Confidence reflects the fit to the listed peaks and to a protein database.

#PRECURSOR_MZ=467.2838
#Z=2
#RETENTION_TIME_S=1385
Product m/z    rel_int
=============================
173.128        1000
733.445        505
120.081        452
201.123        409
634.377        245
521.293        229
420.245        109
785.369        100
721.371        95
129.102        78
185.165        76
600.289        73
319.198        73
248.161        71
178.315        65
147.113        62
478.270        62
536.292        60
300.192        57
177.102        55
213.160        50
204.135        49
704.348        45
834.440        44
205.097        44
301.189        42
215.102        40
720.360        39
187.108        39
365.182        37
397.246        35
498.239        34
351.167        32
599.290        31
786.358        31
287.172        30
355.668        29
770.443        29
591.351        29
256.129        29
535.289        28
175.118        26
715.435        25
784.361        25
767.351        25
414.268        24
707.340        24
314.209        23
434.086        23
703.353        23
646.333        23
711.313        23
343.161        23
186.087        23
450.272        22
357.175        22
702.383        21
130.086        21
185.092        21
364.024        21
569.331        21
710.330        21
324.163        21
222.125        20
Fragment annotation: 173.128 a2, 733.445 y7, 201.123 b2, 634.377 y6, 521.293 y5, 420.245 y4, 129.102 y1-H2O, 185.165 internal VI-CO, 319.198 y3, 248.161 y2, 147.113 y1, 300.192 b3, 213.160 internal VI, 301.189 y3-H2O, 715.435 y7-H2O, 314.209 internal VIT, 130.086 y1-NH3
Peptide candidates:
1) TVVITTATK, probability 99%
Monoisotopic mass: 932.5542 Da | Bond coverage: 7 of 8 | Order not fixed by the main ion series: T1-V2
Likely interfering peptide: FGQTFM(+15.99)GK (2+), giving 204.135 y2, 205.097 b2, 351.167 y3, 498.239 y4, 599.290 y5, 784.361 y7

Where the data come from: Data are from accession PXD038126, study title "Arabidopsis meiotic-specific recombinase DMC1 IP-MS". Species: Arabidopsis thaliana. Conditions of this sample: treatment: anti-FLAG immunoprecipitation. Digestion protease: trypsin. The mass spectrometer used was Orbitrap Fusion Lumos, with HCD as the fragmentation method.